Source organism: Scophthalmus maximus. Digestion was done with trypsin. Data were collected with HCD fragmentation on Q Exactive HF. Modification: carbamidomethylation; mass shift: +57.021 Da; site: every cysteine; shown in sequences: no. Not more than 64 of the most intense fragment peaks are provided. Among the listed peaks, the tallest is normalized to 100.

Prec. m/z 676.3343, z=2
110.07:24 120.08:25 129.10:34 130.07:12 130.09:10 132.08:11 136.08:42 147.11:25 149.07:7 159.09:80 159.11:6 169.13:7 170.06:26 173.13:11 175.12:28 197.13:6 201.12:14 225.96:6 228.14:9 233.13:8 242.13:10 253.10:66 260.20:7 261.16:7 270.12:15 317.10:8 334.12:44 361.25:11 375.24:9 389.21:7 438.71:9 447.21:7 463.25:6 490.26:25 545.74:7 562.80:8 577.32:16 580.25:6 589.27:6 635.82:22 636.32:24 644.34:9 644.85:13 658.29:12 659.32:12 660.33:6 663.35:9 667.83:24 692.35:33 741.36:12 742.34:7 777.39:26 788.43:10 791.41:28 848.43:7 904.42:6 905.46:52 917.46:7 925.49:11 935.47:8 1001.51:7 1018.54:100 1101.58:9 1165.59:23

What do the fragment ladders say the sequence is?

Charge 2+ and m/z 676.3343 put the neutral mass of the precursor at 1350.654 Da.

y series read C-terminus first; origin at water plus a proton (19.018):
y1 147.11: +128.09 = K
y2 260.20: +113.09 = L/I
y3 361.25: +101.05 = T
y5 577.32: +216.07 = a gap consistent with D + T, or E + S
y6 692.35: +115.03 = D
y7 791.41: +99.06 = V
y8 905.46: +114.05 = N
y9 1018.54: +113.08 = L/I
y10 1165.59: +147.05 = M(+15.99)
End of the y ladder to MH+: 186.07 = W

b ladder as read from the N-terminus, with a proton (1.007) as the base:
b2 334.12: +333.11 = a gap consistent with M(+15.99) + W
b3 447.21: +113.09 = L/I

Reading, N- to C-terminus: WM[+15.9949]LNVD[216.07 Da]TLK (unresolved stretches are given as masses). I and L are not distinguished.

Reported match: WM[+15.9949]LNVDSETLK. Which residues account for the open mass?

- SE: calculated 216.075, observed 216.07
The peptide's calculated mass is 1350.649 Da.

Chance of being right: 99%
Peak labels:
| m/z | ion |
|---|---|
| 129.10 | y1-H2O |
| 130.09 | y1-NH3 |
| 147.11 | y1 |
| 159.09 | imm. W |
| 228.14 | internal-LN |
| 260.20 | y2 |
| 270.12 | b2-CH4SO |
| 334.12 | b2 |
| 361.25 | y3 |
| 447.21 | b3 |
| 577.32 | y5 |
| 644.34 | parent-CH4SO(2+) |
| 667.83 | parent-NH3(2+) |
| 692.35 | y6 |
| 791.41 | y7 |
| 905.46 | y8 |
| 1001.51 | y9-NH3 |
| 1018.54 | y9 |
| 1101.58 | y10-CH4SO |
| 1165.59 | y10 |